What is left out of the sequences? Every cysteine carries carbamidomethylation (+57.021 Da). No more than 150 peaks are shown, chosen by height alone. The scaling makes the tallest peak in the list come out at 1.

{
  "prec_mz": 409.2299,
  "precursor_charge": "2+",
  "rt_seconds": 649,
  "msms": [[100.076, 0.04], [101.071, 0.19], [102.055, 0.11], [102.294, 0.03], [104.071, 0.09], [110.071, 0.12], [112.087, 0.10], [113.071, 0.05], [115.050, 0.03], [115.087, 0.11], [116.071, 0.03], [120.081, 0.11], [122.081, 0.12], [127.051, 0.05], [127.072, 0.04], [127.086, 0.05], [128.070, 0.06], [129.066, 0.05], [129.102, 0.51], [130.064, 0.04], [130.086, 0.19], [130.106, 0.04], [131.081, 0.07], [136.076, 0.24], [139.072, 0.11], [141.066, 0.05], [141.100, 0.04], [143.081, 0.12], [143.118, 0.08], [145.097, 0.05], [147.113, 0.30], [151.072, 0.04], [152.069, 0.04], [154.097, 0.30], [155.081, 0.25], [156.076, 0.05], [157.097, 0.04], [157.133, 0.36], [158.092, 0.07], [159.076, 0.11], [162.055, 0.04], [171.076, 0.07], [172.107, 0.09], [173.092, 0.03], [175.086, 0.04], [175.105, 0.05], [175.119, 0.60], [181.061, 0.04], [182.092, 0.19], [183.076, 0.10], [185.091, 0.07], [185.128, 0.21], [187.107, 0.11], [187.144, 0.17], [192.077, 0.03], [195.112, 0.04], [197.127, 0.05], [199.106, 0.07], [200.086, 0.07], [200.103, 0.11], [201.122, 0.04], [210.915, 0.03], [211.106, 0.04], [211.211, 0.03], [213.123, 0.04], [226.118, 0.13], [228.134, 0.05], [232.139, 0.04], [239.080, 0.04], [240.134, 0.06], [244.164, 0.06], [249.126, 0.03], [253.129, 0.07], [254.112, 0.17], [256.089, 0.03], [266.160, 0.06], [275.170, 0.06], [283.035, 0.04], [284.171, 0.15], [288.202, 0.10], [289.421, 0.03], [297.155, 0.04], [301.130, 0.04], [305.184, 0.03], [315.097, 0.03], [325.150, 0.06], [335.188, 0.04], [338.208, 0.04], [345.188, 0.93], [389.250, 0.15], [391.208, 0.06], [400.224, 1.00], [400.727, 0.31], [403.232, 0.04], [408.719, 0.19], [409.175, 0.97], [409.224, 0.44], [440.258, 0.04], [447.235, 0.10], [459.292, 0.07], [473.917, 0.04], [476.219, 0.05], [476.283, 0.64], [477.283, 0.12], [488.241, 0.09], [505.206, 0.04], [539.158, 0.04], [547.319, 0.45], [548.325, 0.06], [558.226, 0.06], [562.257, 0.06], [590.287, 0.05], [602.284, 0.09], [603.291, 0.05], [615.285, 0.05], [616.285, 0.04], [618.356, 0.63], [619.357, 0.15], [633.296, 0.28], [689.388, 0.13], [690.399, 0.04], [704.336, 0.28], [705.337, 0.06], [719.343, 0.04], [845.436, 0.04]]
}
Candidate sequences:
  QAAASTLR - very high
PTMs: none; Intensity explained: 34%; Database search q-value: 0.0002; Stretches of unproven order: none
Interpreted peaks: {"101.071": "a(1)", "112.087": "R-NH3 immonium", "158.092": "y(1)-NH3", "172.107": "a(2)", "175.119": "y(1)", "182.092": "b(2)-H2O", "183.076": "b(2)-NH3", "200.103": "b(2)", "253.129": "b(3)-H2O", "254.112": "b(3)-NH3", "288.202": "y(2)", "325.150": "b(4)-NH3", "389.250": "y(3)", "400.224": "prec-H2O++", "400.727": "prec-H2O++ iso1", "476.283": "y(4)", "477.283": "y(4) iso1", "547.319": "y(5)", "548.325": "y(5) iso1", "618.356": "y(6)", "619.357": "y(6) iso1", "689.388": "y(7)"}

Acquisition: Sample from Marchantia polymorpha. Digest: trypsin. The instrument in this experiment was Q Exactive Plus; ions were fragmented by HCD.